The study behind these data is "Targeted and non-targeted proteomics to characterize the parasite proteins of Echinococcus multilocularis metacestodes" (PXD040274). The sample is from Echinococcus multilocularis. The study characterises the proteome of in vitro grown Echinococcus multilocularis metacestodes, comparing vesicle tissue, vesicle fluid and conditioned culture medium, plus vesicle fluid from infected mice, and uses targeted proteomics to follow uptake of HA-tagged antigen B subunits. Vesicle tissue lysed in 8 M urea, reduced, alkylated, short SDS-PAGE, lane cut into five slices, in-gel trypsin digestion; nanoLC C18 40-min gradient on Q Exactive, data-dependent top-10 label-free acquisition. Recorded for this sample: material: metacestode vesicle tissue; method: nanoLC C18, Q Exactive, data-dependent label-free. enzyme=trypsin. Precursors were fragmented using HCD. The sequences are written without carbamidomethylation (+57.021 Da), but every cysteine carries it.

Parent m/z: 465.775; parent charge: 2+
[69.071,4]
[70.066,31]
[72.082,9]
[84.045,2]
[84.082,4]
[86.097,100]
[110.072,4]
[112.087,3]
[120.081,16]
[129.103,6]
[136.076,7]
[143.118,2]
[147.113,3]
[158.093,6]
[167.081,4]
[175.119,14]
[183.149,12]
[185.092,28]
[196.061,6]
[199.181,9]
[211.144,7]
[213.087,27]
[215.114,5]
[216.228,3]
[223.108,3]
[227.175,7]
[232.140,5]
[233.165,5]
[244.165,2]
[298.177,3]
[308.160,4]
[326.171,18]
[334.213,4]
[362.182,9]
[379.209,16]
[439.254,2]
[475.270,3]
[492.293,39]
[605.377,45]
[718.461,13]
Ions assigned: {"175.119": "y1 +R", "232.140": "y2 +G", "379.209": "y3 +F", "492.293": "y4 +L", "605.377": "y5 +I", "718.461": "y6 +I", "213.087": "b2 +DP", "326.171": "b3 +I", "439.254": "b4 +I", "158.093": "y1-NH3", "215.114": "y2-NH3", "362.182": "y3-NH3", "475.270": "y4-NH3", "308.160": "b3-H2O", "185.092": "a2", "298.177": "a3", "183.149": "int PI-CO", "199.181": "int II-CO", "211.144": "int PI", "227.175": "int II", "70.066": "immonium P", "86.097": "immonium L/I", "112.087": "immonium R-NH3", "120.081": "immonium F"}
Possible peptides:
1. DPIILFGR (almost certain)
Modified residues: none
Calculated mass: 929.5335 Da
Matched intensity: 86%
Cleavages seen: 6 of 7
Protein: Pyruvate dehydrogenase E1 component subunit alpha (A0A068Y8I5)
Location: 308-315
Protein's organism: Echinococcus multilocularis
Measured neutral mass: 929.535 Da
Order taken from the database: D1-P2